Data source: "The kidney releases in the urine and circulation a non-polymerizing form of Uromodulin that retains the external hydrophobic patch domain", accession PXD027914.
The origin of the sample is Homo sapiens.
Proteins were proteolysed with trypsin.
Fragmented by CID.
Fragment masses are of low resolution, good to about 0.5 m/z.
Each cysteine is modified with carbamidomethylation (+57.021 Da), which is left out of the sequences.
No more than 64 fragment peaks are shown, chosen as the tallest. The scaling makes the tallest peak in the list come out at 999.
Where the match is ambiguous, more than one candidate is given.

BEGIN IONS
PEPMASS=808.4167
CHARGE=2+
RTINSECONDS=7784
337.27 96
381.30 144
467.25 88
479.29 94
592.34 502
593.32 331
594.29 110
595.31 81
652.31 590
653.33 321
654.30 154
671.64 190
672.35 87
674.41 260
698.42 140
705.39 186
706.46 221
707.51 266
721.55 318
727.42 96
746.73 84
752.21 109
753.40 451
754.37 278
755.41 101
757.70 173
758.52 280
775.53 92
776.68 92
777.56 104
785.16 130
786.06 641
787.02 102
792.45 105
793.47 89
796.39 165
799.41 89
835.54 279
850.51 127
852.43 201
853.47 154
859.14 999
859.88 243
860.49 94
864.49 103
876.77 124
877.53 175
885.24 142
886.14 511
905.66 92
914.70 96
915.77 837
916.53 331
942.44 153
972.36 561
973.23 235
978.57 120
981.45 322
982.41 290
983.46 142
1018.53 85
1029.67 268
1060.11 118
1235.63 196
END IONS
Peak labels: none made
Candidate sequences: none found